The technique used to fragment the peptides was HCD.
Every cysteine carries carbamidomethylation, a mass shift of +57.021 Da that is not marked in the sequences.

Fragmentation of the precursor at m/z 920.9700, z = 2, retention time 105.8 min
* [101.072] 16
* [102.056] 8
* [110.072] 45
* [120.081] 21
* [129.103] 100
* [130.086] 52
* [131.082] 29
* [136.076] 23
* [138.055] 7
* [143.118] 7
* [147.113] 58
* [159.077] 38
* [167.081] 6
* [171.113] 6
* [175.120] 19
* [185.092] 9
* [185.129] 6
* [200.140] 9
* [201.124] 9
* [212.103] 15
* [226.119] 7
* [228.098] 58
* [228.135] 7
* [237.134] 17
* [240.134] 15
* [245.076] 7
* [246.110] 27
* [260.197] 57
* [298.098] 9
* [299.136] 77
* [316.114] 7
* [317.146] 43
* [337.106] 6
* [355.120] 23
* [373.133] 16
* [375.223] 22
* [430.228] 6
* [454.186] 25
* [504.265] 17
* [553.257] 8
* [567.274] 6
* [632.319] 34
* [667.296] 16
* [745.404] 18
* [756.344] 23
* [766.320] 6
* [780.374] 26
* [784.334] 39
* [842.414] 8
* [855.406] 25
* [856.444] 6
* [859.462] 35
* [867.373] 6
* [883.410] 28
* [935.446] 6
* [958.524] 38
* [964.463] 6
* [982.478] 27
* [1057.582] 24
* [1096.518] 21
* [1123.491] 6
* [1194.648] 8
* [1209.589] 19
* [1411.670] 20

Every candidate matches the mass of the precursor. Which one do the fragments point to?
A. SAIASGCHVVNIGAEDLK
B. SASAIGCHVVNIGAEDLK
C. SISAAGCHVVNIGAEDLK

B, which is SASAIGCHVVNIGAEDLK. How many b and y ions match? 17 for A, 19 for B and 17 for C.

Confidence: 90%
Peak labels:
m/z 102.056: Imm-E
m/z 110.072: Imm-H
m/z 129.103: y1-H2O
m/z 130.086: y1-NH3
m/z 131.082: a2
m/z 143.118: int IG-CO
m/z 147.113: y1
m/z 159.077: b2
m/z 171.113: int IG
m/z 185.129: int AI
m/z 200.140: int NI-CO
m/z 228.098: b3-H2O
m/z 228.135: int NI
m/z 237.134: int HV
m/z 245.076: int ED
m/z 246.110: b3
m/z 260.197: y2
m/z 298.098: int CH
m/z 299.136: b4-H2O
m/z 316.114: int AED
m/z 317.146: b4
m/z 355.120: int GCH
m/z 373.133: int GAED
m/z 375.223: y3
m/z 430.228: b5
m/z 454.186: int GCHV
m/z 504.265: y4
m/z 632.319: y6
m/z 745.404: y7
m/z 756.344: a8
m/z 766.320: b8-H2O
m/z 784.334: b8
m/z 842.414: y8-NH3
m/z 859.462: y8
m/z 883.410: b9
m/z 958.524: y9
m/z 964.463: b10-H2O
m/z 982.478: b10
m/z 1057.582: y10
m/z 1096.518: b11
m/z 1194.648: y11
m/z 1209.589: b12